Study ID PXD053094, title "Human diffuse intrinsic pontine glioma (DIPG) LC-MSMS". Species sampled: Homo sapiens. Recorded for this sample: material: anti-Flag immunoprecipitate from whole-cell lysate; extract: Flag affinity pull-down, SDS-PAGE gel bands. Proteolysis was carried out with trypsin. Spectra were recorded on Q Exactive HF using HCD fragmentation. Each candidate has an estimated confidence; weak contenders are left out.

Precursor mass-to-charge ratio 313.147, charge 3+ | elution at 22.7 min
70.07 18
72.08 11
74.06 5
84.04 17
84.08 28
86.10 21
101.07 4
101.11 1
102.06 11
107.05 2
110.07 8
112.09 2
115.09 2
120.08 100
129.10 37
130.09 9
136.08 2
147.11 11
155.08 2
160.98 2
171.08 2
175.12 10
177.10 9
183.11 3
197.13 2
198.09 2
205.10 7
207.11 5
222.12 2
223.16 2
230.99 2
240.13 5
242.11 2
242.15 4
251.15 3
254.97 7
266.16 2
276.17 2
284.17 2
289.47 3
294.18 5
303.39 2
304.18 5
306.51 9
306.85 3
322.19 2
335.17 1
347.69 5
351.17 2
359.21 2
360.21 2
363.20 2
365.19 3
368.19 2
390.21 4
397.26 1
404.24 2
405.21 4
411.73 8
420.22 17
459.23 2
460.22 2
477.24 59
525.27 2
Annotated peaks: 175.12 is y1 | 276.17 is y2 | 405.21 is y3 | 171.08 is b2-H2O | 74.06 is a1 | 84.04 is immonium E-H2O | 101.07 is immonium Q | 102.06 is immonium E | 112.09 is immonium R-NH3
Sequence: TSQSEETR
Match confidence: 85%
Other contenders: other 15%
Mods: none | Elemental formula: C35H60N12O18 | Intensity explained: 11% | Bonds covered: 3 of 7 | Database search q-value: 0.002 | Measured neutral mass: 936.419 Da | Order not shown by the fragments: T1-E5